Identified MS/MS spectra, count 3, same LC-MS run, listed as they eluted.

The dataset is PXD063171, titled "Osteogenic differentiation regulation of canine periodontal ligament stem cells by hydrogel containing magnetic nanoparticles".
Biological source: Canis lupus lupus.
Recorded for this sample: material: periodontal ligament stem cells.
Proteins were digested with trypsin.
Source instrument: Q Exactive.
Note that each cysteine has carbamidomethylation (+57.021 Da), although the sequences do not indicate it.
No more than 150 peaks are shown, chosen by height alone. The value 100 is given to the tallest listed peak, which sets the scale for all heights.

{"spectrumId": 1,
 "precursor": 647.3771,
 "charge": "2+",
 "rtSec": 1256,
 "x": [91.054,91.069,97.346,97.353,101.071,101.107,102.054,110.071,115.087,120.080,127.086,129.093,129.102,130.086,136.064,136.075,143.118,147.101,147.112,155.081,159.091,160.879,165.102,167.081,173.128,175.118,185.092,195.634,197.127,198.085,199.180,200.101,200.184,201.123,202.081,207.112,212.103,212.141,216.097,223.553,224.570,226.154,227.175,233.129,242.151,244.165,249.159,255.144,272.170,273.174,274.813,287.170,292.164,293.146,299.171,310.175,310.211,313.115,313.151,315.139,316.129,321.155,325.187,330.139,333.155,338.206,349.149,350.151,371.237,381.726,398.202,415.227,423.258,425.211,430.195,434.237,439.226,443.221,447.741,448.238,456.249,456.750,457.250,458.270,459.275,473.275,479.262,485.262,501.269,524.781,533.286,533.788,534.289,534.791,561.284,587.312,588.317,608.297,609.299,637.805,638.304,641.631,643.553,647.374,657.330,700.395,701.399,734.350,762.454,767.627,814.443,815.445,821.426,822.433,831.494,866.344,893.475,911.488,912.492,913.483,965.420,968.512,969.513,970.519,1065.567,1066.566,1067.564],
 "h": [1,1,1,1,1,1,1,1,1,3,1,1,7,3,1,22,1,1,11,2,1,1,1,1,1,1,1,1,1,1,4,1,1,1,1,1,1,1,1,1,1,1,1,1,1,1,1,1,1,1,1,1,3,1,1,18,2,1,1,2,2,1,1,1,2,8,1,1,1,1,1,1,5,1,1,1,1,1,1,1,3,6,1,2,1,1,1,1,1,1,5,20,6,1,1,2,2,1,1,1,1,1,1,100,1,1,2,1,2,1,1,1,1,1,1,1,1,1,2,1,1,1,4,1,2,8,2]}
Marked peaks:
175.118: y1+
272.170: y2+
371.237: y3+
458.270: y4+
587.312: y5+
700.395: y6+
814.443: y7+
911.488: y8+
456.249: y8++
968.512: y9+
1065.567: y10+
533.286: y10++
227.175: b2+
255.144: y2-NH3+
893.475: y8-H2O+
447.741: y8-NH3++
199.180: a2+
102.054: Imm-E
200.184: a2+ isotope
273.174: y2+ isotope
456.750: y8++ isotope
457.250: y8++ 2nd isotope
459.275: y4+ isotope
533.788: y10++ isotope
534.289: y10++ 2nd isotope
534.791: y10++ 3rd isotope
588.317: y5+ isotope
701.399: y6+ isotope
815.445: y7+ isotope
912.492: y8+ isotope
969.513: y9+ isotope
970.519: y9+ 2nd isotope
1066.566: y10+ isotope
1067.564: y10+ 2nd isotope
Possible identities:
1) LIPGPNLESVPR at M+2, 90%
Molecular formula: C58H98N16O17 | Cleavages seen: 10 of 11 | Observed mass: 1292.740 Da (M+2 peak) | Residues whose order the peaks leave open: none

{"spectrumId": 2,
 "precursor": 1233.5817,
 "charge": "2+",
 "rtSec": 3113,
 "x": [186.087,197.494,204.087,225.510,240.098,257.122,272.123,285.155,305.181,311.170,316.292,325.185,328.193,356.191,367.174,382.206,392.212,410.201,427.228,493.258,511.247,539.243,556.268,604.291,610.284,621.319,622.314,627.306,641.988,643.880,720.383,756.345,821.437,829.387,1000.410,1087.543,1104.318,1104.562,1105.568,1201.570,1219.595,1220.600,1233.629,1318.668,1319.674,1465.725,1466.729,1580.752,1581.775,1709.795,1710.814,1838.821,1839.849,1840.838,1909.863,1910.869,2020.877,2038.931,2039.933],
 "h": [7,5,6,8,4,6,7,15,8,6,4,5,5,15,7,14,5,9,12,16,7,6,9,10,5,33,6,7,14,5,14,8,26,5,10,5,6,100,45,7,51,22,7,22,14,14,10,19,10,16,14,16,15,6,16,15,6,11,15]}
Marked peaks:
305.181: y3+
392.212: y4+
493.258: y5+
621.319: y6+
720.383: y7+
821.437: y8+
1104.562: y10+
1219.595: y11+
1318.668: y12+
1465.725: y13+
1580.752: y14+
1709.795: y15+
1838.821: y16+
1909.863: y17+
2038.931: y18+
285.155: b3+
356.191: b4+
427.228: b5+
556.268: b6+
627.306: b7+
756.345: b8+
1000.410: b10+
604.291: y6-NH3+
1087.543: y10-NH3+
1201.570: y11-H2O+
2020.877: y18-H2O+
410.201: b5-NH3+
539.243: b6-NH3+
610.284: b7-NH3+
186.087: int. NA
257.122: int. NAA
272.123: int. AAE
1105.568: y10+ isotope
1220.600: y11+ isotope
1319.674: y12+ isotope
1466.729: y13+ isotope
1910.869: y17+ isotope
2039.933: y18+ isotope
Possible identities:
1) GLNAAEAEEDFVDPWTVQTSSAK at M+1, 99%
Molecular formula: C107H161N27O40 | Cleavages seen: 17 of 22 | Protein match: Tryptophan--tRNA ligase, cytoplasmic (WARS1, A0A8C0MJL8) | Observed mass: 2465.149 Da (M+1 peak) | Residues whose order the peaks leave open: G1-N3, P14-W15, S21-K23

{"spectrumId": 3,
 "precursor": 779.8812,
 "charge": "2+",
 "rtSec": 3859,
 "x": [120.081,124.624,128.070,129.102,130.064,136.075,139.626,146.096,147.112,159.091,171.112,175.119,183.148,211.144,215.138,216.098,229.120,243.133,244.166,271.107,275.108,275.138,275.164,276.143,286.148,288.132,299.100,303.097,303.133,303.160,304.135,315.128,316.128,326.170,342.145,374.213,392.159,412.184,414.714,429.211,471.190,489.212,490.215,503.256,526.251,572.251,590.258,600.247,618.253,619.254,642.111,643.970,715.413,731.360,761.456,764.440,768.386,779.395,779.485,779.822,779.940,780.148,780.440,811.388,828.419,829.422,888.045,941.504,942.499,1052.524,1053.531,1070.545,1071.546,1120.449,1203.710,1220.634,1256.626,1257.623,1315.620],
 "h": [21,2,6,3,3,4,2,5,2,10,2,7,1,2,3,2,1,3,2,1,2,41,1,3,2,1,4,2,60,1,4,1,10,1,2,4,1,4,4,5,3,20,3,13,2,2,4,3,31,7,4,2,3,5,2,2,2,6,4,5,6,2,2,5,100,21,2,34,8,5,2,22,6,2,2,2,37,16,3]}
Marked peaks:
175.119: y1+
374.213: y3+
503.256: y4+
731.360: y6+
828.419: y7+
414.714: y7++
941.504: y8+
1070.545: y9+
1256.626: y10+
303.133: b2+
489.212: b3+
618.253: b4+
286.148: y2-NH3+
811.388: y7-NH3+
600.247: b4-H2O+
146.096: a1+
275.138: a2+
590.258: a4+
183.148: int. LP-CO
211.144: int. LP
215.138: int. EL-CO
229.120: int. LD
243.133: int. EL
288.132: int. EW-CO
316.128: int. EW
326.170: int. PLD
429.211: int. WEL
526.251: int. PLDEA
120.081: Imm-F
159.091: Imm-W
276.143: a2+ isotope
304.135: b2+ isotope
490.215: b3+ isotope
619.254: b4+ isotope
829.422: y7+ isotope
942.499: y8+ isotope
1071.546: y9+ isotope
1257.623: y10+ isotope
Possible identities:
1) (+26)-FEWELPLDEAQR, 85%
2) something else, 15%
Cleavages seen: 8 of 11 | Observed mass: 1557.748 Da | Residues whose order the peaks leave open: F1-E2, L7-D8, A10-Q11